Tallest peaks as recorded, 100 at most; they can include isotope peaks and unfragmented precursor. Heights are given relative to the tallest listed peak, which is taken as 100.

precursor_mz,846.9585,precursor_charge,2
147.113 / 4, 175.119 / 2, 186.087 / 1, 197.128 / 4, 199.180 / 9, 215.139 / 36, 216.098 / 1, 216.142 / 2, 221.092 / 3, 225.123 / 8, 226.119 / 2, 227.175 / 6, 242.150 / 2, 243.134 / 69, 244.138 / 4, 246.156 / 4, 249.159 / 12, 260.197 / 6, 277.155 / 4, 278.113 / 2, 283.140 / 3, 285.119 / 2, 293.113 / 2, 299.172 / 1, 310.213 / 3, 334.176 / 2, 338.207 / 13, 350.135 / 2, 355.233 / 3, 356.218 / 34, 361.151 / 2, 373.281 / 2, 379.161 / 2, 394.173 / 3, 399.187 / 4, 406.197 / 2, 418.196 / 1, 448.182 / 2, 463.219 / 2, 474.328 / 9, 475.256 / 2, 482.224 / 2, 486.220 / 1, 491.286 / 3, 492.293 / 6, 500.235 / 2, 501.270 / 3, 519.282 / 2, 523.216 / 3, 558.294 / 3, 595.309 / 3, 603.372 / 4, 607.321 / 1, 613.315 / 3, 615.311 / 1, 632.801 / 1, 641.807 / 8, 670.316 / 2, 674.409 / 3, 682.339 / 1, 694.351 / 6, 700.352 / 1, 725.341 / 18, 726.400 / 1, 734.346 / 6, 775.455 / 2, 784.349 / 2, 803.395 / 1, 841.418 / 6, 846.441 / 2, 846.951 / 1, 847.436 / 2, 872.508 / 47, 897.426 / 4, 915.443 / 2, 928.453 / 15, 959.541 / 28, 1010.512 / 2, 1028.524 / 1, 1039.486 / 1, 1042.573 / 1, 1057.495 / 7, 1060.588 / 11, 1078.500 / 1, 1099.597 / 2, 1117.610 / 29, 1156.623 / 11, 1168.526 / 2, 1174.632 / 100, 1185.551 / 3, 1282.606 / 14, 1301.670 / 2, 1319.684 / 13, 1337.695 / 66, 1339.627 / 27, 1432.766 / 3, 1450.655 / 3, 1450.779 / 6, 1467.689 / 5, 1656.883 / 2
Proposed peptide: ELLYGGTSPTAETILK (confident)
PTMs: none | Elemental formula: C76H125N17O26 | Bonds covered: 14 of 15 | Taxon: Mus musculus | Precursor neutral mass: 1691.902 Da | Order taken from the database: E1-L2
Peaks accounted for: 147.113: y1, 199.180: LL-CO internal, 215.139: a2, 216.098: GGT internal, 216.142: a2 13C, 221.092: YG internal, 225.123: b2-H2O, 227.175: LL internal, 243.134: b2, 244.138: b2 13C, 249.159: LY-CO internal, 260.197: y2, 277.155: LY internal, 278.113: YGG internal, 334.176: LYG internal, 338.207: b3-H2O, 356.218: b3, 373.281: y3, 379.161: YGGT internal, 399.187: PTAE internal, 474.328: y4, 491.286: a4, 500.235: PTAET internal, 501.270: b4-H2O, 519.282: b4, 558.294: b5-H2O, 603.372: y5, 613.315: PTAETI internal, 615.311: b6-H2O, 674.409: y6, 775.455: y7, 803.395: b8-H2O, 846.951: parent^2, 872.508: y8, 959.541: y9, 1042.573: y10-H2O, 1060.588: y10, 1099.597: y11-H2O, 1117.610: y11, 1156.623: y12-H2O, 1174.632: y12, 1319.684: y13-H2O, 1337.695: y13, 1432.766: y14-H2O, 1450.779: y14

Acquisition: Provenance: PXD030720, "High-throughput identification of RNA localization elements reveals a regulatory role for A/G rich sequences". Sample: Mus musculus. Experimental condition: material: RNA pull-down eluate from differentiated neuronal cell lysate; extract: desthiobiotinylated RNA affinity purification. Digestion was done with trypsin. The data come from Q Exactive HF. Peaks come from MaxQuant's processed lists, in which most multiply charged fragments are given as 1+.